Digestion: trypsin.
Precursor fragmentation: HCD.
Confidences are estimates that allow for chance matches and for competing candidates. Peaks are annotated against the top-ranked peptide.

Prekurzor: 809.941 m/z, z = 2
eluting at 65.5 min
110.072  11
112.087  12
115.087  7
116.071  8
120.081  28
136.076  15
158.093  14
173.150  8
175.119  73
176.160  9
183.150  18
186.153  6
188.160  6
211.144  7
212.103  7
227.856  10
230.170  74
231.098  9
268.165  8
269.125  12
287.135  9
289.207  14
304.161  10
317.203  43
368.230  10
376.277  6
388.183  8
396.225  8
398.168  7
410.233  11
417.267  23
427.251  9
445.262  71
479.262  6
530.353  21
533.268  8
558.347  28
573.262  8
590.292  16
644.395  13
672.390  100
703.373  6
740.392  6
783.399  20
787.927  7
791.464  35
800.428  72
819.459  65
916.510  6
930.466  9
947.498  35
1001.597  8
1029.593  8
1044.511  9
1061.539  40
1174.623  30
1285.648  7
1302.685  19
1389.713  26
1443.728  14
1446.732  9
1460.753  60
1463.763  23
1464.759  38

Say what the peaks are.
175.119 → y1 +R
304.161 → y2 +E
533.268 → y5 +GAT
590.292 → y6 +G
703.373 → y7 +I
800.428 → y8 +P
947.498 → y9 +F
1061.539 → y10 +N
1174.623 → y11 +I
1302.685 → y12 +Q
317.203 → b1 +[TMT6plex]-S
445.262 → b2 +Q
558.347 → b3 +I
672.390 → b4 +N
819.459 → b5 +F
916.510 → b6 +P
1029.593 → b7 +I
158.093 → y1-17
287.135 → y2-17
388.183 → y3-17
573.262 → y6-17
783.399 → y8-17
930.466 → y9-17
1044.511 → y10-17
1285.648 → y12-17
427.251 → b2-18
289.207 → a1
417.267 → a2
530.353 → a3
644.395 → a4
791.464 → a5
1001.597 → a7
183.150 → int PI-28
211.144 → int PI
231.098 → int TE
268.165 → int PIG
396.225 → int PIGGA
112.087 → immonium R-17
120.081 → immonium F
230.170 → tag ion

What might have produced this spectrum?
[TMT6plex]-SQINFPIGGATER
Conf.: 0.99

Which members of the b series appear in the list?
b1, b2, b3, b4, b5, b6 and b7.